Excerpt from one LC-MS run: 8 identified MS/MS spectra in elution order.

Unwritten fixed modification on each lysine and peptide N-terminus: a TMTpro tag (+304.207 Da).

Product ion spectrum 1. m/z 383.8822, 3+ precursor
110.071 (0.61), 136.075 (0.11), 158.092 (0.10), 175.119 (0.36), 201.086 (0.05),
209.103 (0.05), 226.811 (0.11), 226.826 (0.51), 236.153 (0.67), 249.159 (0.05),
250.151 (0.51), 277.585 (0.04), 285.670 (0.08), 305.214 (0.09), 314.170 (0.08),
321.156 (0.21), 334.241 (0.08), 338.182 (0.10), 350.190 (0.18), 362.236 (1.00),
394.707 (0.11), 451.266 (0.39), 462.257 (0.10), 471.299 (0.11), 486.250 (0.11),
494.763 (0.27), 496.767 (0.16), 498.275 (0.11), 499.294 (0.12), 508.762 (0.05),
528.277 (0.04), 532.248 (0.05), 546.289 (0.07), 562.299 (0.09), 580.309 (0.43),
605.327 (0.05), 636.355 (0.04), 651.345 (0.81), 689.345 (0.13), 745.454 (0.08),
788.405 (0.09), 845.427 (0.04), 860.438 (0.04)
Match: GHAELYR
Confidence in the match: secure
Backbone bonds with an ion: 6 of 6
Peak identities: 362.236 -> b1, 651.345 -> y5, 110.071 -> imm(H), 250.151 -> b2²⁺, 580.309 -> y4, 451.266 -> y3, 175.119 -> y1, 321.156 -> y2-NH3, 350.190 -> b4²⁺, 499.294 -> b2, 394.707 -> y6²⁺, 471.299 -> a2, 136.075 -> imm(Y), 158.092 -> y1-NH3, 338.182 -> y2, 305.214 -> tag ion, 788.405 -> y6, 562.299 -> y4-H2O, 285.670 -> b3²⁺, 314.170 -> internal AEL, 334.241 -> a1, 201.086 -> internal AE, 209.103 -> internal HA

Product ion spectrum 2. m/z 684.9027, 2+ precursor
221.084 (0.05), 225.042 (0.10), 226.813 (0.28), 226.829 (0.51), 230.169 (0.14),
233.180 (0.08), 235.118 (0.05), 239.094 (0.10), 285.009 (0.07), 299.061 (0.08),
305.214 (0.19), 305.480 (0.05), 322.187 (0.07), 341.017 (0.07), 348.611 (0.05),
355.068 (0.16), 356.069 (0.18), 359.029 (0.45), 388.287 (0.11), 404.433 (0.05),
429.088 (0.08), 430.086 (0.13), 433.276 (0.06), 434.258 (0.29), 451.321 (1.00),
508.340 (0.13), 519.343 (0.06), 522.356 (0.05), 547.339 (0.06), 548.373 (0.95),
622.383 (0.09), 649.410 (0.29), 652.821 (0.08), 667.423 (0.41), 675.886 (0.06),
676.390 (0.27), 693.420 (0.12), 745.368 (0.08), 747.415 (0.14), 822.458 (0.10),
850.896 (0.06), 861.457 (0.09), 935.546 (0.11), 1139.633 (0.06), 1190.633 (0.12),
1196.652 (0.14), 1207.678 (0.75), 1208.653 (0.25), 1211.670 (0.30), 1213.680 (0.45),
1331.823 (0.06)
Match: ELEANGK
Confidence in the match: secure
Backbone bonds with an ion: 6 of 6
Peak identities: 451.321 -> y1, 434.258 -> b1, 676.390 -> b3, 305.214 -> tag ion, 747.415 -> b4, 508.340 -> y2, 693.420 -> y4, 935.546 -> y6, 822.458 -> y5, 622.383 -> y3, 861.457 -> b5, 519.343 -> a2, 547.339 -> b2, 675.886 -> parent-H2O²⁺

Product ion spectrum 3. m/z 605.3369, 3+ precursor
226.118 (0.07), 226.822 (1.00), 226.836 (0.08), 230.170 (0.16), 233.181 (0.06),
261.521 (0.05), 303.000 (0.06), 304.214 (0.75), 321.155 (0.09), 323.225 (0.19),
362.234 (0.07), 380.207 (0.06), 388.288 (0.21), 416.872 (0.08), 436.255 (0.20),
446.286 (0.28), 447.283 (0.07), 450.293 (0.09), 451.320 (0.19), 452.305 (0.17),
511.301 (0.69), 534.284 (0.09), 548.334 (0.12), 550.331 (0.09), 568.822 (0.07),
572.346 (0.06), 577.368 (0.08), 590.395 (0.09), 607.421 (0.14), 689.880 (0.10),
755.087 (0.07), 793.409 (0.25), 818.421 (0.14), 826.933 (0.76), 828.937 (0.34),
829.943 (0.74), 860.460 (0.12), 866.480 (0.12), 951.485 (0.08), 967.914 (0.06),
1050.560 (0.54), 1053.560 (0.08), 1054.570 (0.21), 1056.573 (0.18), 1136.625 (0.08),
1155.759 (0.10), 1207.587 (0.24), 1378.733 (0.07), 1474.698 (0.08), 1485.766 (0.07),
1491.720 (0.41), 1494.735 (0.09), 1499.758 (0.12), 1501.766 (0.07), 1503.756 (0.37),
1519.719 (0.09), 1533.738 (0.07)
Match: MIEDGELDKR
Confidence in the match: probable
Backbone bonds with an ion: 4 of 9
Peak identities: 304.214 -> y2²⁺, 511.301 -> y6²⁺, 793.409 -> b4, 1207.587 -> b8, 436.255 -> b1, 607.421 -> y2, 689.880 -> y9²⁺, 590.395 -> y2-NH3, 1136.625 -> y7

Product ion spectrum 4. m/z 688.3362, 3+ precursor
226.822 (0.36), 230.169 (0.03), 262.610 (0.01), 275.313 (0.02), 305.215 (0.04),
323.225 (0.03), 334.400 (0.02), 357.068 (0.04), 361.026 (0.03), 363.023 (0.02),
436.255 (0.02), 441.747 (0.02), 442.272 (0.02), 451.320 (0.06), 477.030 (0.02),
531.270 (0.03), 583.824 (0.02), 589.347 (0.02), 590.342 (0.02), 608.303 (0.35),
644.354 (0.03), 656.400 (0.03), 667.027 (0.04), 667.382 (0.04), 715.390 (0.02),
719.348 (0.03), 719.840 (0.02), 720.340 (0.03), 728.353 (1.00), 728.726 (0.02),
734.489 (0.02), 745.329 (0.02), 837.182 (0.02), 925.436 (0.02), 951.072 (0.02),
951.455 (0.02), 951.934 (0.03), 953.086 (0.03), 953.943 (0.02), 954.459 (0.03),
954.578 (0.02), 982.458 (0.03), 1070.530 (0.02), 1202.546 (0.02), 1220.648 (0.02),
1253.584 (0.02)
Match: MGDPRDEENALGPMAR
Confidence in the match: probable
Backbone bonds with an ion: 6 of 15
Peak identities: 728.353 -> y13²⁺, 608.303 -> b3, 305.215 -> tag ion, 644.354 -> y6, 720.340 -> y13-NH3²⁺ isotope, 719.348 -> y13-H2O²⁺, 531.270 -> y5, 1202.546 -> y11, 719.840 -> y13-NH3²⁺, 715.390 -> y7, 436.255 -> b1

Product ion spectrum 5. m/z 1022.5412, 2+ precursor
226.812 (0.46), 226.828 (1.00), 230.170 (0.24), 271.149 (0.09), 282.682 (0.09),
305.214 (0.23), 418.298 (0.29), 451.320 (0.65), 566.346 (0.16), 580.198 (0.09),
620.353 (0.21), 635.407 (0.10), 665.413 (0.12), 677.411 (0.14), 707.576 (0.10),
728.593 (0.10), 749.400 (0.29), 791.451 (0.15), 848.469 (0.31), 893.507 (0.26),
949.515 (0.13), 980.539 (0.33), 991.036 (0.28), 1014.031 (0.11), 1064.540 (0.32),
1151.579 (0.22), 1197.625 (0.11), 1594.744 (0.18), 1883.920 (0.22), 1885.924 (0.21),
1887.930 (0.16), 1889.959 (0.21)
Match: LSDEVTDSPMVDK
Confidence in the match: secure
Backbone bonds with an ion: 10 of 12
Peak identities: 451.320 -> y1, 980.539 -> y6, 1064.540 -> b7, 848.469 -> b5, 418.298 -> b1, 749.400 -> b4, 893.507 -> y5, 305.214 -> tag ion, 1151.579 -> b8, 620.353 -> b3, 566.346 -> y2, 949.515 -> b6, 665.413 -> y3, 1014.031 -> parent-NH3²⁺

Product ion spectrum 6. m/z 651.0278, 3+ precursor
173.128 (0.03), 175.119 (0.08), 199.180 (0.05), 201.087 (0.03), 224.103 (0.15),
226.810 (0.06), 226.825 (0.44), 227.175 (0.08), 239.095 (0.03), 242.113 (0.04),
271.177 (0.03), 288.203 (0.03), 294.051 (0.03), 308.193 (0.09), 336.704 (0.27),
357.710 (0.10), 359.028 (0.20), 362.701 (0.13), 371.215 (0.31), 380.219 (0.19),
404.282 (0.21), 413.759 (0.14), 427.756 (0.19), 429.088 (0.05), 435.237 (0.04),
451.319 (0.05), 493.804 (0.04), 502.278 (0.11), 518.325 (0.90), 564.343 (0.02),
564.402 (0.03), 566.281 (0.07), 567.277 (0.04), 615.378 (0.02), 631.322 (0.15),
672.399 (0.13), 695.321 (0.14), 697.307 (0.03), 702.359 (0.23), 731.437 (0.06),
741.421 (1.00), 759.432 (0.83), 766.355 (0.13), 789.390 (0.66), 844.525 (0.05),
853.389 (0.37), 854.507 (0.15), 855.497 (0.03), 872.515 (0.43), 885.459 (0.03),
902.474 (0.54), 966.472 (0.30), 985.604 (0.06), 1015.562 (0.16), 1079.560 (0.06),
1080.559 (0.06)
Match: VNPGSIILSAEMM[Oxidation]LR
Confidence in the match: probable
Backbone bonds with an ion: 14 of 14
Peak identities: 741.421 -> b5-H2O, 518.325 -> b2, 759.432 -> b5, 789.390 -> y7-CH4SO, 902.474 -> y8-CH4SO, 872.515 -> b6, 853.389 -> y7, 966.472 -> y8, 702.359 -> y6-CH4SO, 404.282 -> b1, 1015.562 -> y9-CH4SO, 854.507 -> b6-H2O, 631.322 -> y5-CH4SO, 224.103 -> internal PGS-H2O, 695.321 -> y5, 766.355 -> y6, 672.399 -> b4, 502.278 -> y4-CH4SO, 175.119 -> y1, 227.175 -> internal II, 566.281 -> y4, 1080.559 -> y9 isotope, 731.437 -> a5, 1079.560 -> y9, 985.604 -> b7, 844.525 -> a6, 199.180 -> internal II-CO, 435.237 -> y3, 242.113 -> internal PGS, 271.177 -> y2-NH3, 288.203 -> y2, 201.087 -> internal AE, 615.378 -> b3

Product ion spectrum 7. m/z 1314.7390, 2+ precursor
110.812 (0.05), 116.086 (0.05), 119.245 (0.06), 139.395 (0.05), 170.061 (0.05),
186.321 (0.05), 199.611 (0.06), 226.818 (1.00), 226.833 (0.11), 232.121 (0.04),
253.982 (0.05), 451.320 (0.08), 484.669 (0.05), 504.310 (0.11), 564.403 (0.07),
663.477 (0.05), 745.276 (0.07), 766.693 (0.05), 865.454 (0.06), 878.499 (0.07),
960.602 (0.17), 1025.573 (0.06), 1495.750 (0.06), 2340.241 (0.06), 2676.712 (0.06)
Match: AQIFNFSSGPAMLPAEVLK
Confidence in the match: probable
Backbone bonds with an ion: 7 of 18
Peak identities: 960.602 -> y6, 504.310 -> b2, 451.320 -> y1, 564.403 -> y2, 878.499 -> b5, 1025.573 -> b6, 663.477 -> y3

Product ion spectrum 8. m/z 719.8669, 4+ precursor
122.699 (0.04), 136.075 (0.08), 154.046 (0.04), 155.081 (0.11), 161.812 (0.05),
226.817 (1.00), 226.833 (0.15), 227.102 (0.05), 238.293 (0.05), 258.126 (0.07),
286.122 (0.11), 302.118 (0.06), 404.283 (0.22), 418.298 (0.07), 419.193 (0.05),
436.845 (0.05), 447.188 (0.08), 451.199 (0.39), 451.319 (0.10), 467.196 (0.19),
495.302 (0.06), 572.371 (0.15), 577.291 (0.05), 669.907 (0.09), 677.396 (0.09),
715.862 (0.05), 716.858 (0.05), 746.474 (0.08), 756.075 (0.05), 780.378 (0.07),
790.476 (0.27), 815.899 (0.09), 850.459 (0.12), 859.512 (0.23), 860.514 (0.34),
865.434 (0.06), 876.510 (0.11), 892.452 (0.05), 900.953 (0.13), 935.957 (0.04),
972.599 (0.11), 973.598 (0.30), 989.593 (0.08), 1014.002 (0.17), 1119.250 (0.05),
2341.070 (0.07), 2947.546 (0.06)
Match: VPAYDPEAVAEHAIGMMMTLNRR
Confidence in the match: probable
Backbone bonds with an ion: 8 of 22
Peak identities: 404.283 -> b1, 1014.002 -> y18²⁺, 572.371 -> b3, 900.953 -> y16²⁺, 850.459 -> b5, 815.899 -> y14²⁺, 447.188 -> internal PAYD, 136.075 -> imm(Y), 780.378 -> y13²⁺, 865.434 -> y15²⁺, 715.862 -> y12²⁺, 577.291 -> y15³⁺

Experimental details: Peptides were generated by digestion with trypsin. What were the spectra measured on? Orbitrap Fusion Lumos.